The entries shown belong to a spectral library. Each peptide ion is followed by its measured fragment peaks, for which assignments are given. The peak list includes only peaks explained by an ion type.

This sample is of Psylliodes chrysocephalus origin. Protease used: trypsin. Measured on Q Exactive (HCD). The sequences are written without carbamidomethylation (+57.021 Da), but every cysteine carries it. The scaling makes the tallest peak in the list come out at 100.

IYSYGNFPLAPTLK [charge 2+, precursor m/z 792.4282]
120.08: 20 "immonium F"
129.10: 25 "y1-H2O"
130.09: 9 "y1-NH3"
136.08: 100 "immonium Y"
147.11: 16 "y1"
197.13: 5 "int TL-H2O"
215.14: 6 "int TL"
221.09: 6 "int YG"
223.11: 20 "int YS-CO"
249.16: 86 "a2"
251.10: 15 "int YS"
260.20: 14 "y2"
277.15: 49 "b2"
282.18: 7 "int PLA"
335.13: 7 "int YGN"
346.18: 19 "b3-H2O"
364.19: 19 "b3"
440.29: 8 "y4-H2O"
458.30: 78 "y4"
529.34: 19 "y5"
739.47: 91 "y7"
886.54: 22 "y8"
1000.58: 12 "y9"
1057.60: 36 "y10"
1220.66: 16 "y11"
1307.70: 46 "y12"
Certainty: 0.99

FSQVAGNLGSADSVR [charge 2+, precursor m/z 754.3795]
120.08: 25 "immonium F"
129.07: 4 "int AG"
175.12: 16 "y1"
200.14: 9 "int QV-CO"
207.11: 7 "a2"
216.10: 11 "int SQ"
217.10: 4 "b2-H2O"
228.13: 11 "int QV"
235.11: 4 "b2"
299.17: 3 "int QVA"
315.17: 10 "int SQV"
345.16: 32 "b3-H2O"
361.22: 21 "y3"
363.17: 37 "b3"
386.20: 6 "int SQVA"
434.24: 8 "a4"
444.22: 3 "b4-H2O"
462.23: 16 "b4"
476.25: 3 "y4"
488.25: 3 "y10(2+)"
533.27: 4 "b5"
547.28: 3 "y5"
628.32: 7 "y13-H2O(2+)"
628.82: 7 "y13-NH3(2+)"
634.31: 11 "y6"
691.34: 55 "y7"
804.42: 23 "y8"
918.47: 13 "y9"
975.49: 75 "y10"
1029.50: 3 "y11-NH3"
1046.52: 100 "y11"
1145.59: 31 "y12"
Certainty: 0.99

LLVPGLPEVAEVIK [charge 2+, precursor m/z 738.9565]
129.10: 5 "y1-H2O"
130.09: 3 "y1-NH3"
147.11: 7 "y1"
155.08: 35 "int PG"
169.13: 3 "int VP-CO"
171.11: 3 "int GL"
185.16: 4 "int LV-CO"
197.13: 4 "int VP"
199.18: 44 "a2"
213.16: 3 "int LV"
227.18: 100 "b2"
260.20: 5 "y2"
268.17: 35 "int PGL"
326.17: 5 "int PEV"
326.24: 9 "b3"
367.23: 5 "int LVPG"
397.21: 3 "int GLPE"
442.76: 14 "y8(2+)"
488.31: 3 "y4"
499.30: 3 "y9(2+)"
559.34: 5 "y5"
576.34: 49 "y11(2+)"
593.33: 4 "int PGLPEV"
625.32: 9 "int PEVAEV"
625.87: 7 "y12(2+)"
658.41: 3 "y6"
884.51: 68 "y8"
997.58: 3 "y9"
1054.62: 10 "y10"
1151.67: 64 "y11"
1250.73: 3 "y12"
Certainty: 0.99

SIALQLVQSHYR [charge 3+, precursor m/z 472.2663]
101.07: 10 "immonium Q"
110.07: 7 "immonium H"
136.08: 10 "immonium Y"
173.13: 100 "a2"
175.12: 15 "y1"
201.12: 27 "b2"
272.16: 9 "b3"
313.19: 14 "int ALQ"
338.18: 6 "y2"
426.27: 4 "int IALQ"
451.74: 3 "y7(2+)"
506.77: 15 "y8-H2O(2+)"
507.27: 20 "y8-NH3(2+)"
515.78: 6 "y8(2+)"
562.27: 13 "y4"
572.31: 4 "y9(2+)"
607.84: 6 "y10(2+)"
690.33: 21 "y5"
789.40: 18 "y6"
902.48: 16 "y7"
1030.54: 7 "y8"
Certainty: 0.99

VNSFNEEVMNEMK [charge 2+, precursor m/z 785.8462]
120.08: 36 "immonium F"
129.10: 21 "y1-H2O"
130.09: 13 "y1-NH3"
147.11: 23 "y1"
174.09: 9 "int NS-CO"
186.12: 15 "a2"
197.09: 29 "b2-NH3"
202.08: 19 "int NS"
214.12: 100 "b2"
244.09: 21 "int NE"
278.15: 33 "y2"
283.14: 57 "b3-H2O"
301.15: 51 "b3"
331.14: 9 "int NSF-H2O"
349.15: 15 "int NSF"
375.13: 13 "int MNE"
389.19: 15 "y3-H2O"
407.20: 15 "y3"
430.21: 9 "b4-H2O"
472.21: 9 "int NEEV"
521.24: 46 "y4"
545.24: 10 "b5-NH3"
652.28: 78 "y5"
751.35: 55 "y6"
803.32: 10 "b7-NH3"
862.38: 9 "y7-H2O"
880.38: 69 "y7"
1009.43: 42 "y8"
1106.45: 16 "y9-NH3"
1123.48: 87 "y9"
1270.54: 36 "y10"
1357.58: 70 "y11"
Certainty: 0.99

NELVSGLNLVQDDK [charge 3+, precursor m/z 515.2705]
129.10: 51 "y1-H2O"
130.09: 25 "y1-NH3"
147.11: 51 "y1"
216.10: 33 "a2"
226.08: 18 "b2-H2O"
244.09: 71 "b2"
258.15: 22 "int SGL"
262.14: 45 "y2"
357.18: 62 "b3"
377.17: 37 "y3"
456.24: 29 "b4"
487.21: 30 "y4-H2O"
488.20: 57 "y4-NH3"
505.22: 69 "y4"
582.29: 18 "b6-H2O"
604.29: 100 "y5"
717.38: 37 "y6"
831.42: 32 "y7"
Certainty: 0.99